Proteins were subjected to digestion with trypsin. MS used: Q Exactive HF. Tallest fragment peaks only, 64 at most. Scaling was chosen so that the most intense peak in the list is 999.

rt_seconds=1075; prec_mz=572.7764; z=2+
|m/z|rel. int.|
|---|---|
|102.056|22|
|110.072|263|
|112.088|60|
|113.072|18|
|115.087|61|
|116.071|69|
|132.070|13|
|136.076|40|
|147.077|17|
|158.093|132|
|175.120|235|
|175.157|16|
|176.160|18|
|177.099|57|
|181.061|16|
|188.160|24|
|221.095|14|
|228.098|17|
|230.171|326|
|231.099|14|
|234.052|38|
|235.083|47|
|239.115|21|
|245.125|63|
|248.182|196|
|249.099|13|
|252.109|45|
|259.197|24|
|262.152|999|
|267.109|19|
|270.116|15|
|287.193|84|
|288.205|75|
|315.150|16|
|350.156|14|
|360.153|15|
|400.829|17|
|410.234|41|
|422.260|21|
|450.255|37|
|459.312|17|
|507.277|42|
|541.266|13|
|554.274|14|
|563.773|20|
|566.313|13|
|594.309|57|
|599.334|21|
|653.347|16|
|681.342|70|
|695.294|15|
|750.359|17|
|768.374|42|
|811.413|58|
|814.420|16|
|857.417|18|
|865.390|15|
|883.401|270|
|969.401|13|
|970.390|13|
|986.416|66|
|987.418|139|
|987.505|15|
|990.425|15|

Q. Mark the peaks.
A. {"175.120": "y1 +R", "262.152": "y2 +S", "695.294": "y7", "287.193": "b1 +[TMT6plex]-G", "450.255": "b2 +Y", "507.277": "b3 +G", "594.309": "b4 +S", "681.342": "b5 +S", "768.374": "b6 +S", "883.401": "b7 +D", "158.093": "y1-NH3", "245.125": "y2-NH3", "360.153": "y3-NH3", "750.359": "b6-H2O", "865.390": "b7-H2O", "259.197": "a1", "422.260": "a2", "566.313": "a4", "653.347": "a5", "563.773": "precursor-H2O++", "112.088": "R-NH3 immonium", "136.076": "Y immonium", "230.171": "cleaved tag"}

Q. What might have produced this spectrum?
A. [TMT6plex]-GYGSSSDSR, probability 99%